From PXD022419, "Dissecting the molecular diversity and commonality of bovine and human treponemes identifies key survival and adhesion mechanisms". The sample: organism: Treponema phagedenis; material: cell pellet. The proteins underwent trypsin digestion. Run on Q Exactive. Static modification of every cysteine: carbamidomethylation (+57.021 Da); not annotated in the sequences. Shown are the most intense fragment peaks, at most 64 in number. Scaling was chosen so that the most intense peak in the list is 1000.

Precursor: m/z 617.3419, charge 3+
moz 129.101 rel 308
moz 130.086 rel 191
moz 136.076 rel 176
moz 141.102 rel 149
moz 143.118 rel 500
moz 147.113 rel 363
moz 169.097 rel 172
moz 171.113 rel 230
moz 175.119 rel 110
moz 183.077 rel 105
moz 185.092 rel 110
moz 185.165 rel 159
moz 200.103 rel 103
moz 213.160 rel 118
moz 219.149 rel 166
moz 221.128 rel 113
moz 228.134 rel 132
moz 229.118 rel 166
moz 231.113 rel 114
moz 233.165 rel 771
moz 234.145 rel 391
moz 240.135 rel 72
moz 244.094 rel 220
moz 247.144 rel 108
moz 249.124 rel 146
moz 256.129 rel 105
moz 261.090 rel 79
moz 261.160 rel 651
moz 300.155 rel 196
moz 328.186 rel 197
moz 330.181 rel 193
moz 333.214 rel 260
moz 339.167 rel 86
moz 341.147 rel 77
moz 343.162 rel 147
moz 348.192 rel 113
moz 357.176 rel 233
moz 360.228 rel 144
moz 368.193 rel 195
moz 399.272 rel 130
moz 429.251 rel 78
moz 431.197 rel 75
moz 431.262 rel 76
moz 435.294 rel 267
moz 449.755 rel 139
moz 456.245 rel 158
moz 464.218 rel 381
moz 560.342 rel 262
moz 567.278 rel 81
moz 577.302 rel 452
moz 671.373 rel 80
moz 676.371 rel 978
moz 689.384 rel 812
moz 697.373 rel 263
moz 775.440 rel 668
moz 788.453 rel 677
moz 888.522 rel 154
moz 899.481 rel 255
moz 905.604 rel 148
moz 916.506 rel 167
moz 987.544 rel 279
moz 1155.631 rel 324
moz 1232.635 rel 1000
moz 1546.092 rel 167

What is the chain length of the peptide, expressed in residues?
A total of 17 residues.

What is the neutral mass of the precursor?
In daltons, 1849.004, from (m/z − 1.00728) × 3.

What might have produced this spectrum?
FLVFTSPAAQVENIVSK
Conf.: 99%

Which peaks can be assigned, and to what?
129.101 y1-H2O+, 130.086 y1-NH3+, 147.113 y1+, 233.165 a2+, 234.145 y2+, 240.135 internal PAA, 256.129 internal SPA, 261.160 b2+, 330.181 internal VFT-H2O, 333.214 y3+, 339.167 internal QVE-H2O, 343.162 internal VEN, 348.192 internal VFT, 357.176 internal QVE, 360.228 b3+, 368.193 internal PAAQ, 449.755 y8-H2O++, 456.245 internal VENI, 560.342 y5+, 671.373 y6-H2O+, 689.384 y6+, 788.453 y7+, 899.481 y8-NH3+, 916.506 y8+, 987.544 y9+, 1155.631 y11+

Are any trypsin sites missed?
None present.

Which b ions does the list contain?
b2 and b3.

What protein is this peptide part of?
DEAD/DEAH box helicase (FUT82_06630, A0A0B7GQG5, Treponema phagedenis), residues 253 to 269.